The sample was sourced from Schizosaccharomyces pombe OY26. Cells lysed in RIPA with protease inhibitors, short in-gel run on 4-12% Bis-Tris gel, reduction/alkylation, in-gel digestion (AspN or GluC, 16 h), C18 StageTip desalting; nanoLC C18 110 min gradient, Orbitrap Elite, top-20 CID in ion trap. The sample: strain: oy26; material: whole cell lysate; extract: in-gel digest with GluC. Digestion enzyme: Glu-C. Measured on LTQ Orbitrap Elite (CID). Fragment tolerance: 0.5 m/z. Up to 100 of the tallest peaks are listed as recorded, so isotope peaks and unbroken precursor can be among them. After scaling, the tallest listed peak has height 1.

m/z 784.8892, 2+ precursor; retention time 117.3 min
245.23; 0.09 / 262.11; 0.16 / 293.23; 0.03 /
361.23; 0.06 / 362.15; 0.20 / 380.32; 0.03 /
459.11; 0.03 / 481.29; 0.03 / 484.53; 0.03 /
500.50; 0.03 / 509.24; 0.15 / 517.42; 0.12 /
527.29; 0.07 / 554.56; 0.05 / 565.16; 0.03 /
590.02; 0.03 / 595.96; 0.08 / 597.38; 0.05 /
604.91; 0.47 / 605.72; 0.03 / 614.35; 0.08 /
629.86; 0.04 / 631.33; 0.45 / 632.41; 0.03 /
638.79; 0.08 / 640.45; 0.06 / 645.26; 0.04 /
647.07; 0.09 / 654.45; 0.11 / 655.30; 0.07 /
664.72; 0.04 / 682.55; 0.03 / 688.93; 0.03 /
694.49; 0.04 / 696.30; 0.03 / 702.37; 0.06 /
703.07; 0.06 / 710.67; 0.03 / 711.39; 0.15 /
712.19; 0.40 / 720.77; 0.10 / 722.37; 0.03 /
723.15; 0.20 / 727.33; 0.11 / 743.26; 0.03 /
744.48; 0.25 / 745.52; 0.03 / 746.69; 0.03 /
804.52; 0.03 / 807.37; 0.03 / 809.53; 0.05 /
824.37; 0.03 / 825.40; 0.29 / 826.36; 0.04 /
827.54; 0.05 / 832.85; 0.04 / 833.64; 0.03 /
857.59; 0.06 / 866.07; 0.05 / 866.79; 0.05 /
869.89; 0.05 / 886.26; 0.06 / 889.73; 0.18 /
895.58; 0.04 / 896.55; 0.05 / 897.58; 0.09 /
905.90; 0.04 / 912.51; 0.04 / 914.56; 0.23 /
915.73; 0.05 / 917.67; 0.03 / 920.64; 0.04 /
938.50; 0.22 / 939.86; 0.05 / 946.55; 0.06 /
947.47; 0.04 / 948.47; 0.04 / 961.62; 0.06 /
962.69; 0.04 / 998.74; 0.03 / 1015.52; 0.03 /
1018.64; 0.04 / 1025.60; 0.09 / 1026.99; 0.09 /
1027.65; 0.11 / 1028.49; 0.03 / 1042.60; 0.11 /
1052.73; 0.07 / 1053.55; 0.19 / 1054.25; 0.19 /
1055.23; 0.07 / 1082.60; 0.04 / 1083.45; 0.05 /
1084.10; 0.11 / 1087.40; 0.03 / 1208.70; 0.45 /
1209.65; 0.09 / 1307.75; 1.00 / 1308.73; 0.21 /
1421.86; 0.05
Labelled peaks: 262.11: y2, 361.23: y3, 517.42: y4, 631.33: y5, 744.48: y6, 857.59: y7, 914.56: y8, 1042.60: y9, 638.79: y11^2, 293.23: b2, 380.32: b3, 527.29: b4, 712.19: b6, 825.40: b7, 938.50: b8, 1208.70: b10, 604.91: b10^2, 1307.75: b11, 654.45: b11^2, 614.35: y5-NH3, 727.33: y6-NH3, 896.55: y8-H2O, 897.58: y8-NH3, 1025.60: y9-NH3, 362.15: b3-H2O, 509.24: b4-H2O, 807.37: b7-H2O, 711.39: b12^2 or y12-H2O^2, 632.41: y5 13C, 745.52: y6 13C, 826.36: b7 13C, 915.73: y8 13C, 1209.65: b10 13C, 1308.73: b11 13C
Top hit: (+42.01)-SYSFQGLLNRVNE
Assignment confidence: 0.99
Modifications: acetylation on the N-terminus
Elemental formula: C69H105N19O23
Calculated mass: 1567.7631 Da
Precursor mass error: +0.5 ppm
Matched intensity: 62%
Bond coverage: 10 of 12
Observed mass: 1567.764 Da
Order not shown by the fragments: S1-Y2, N12-E13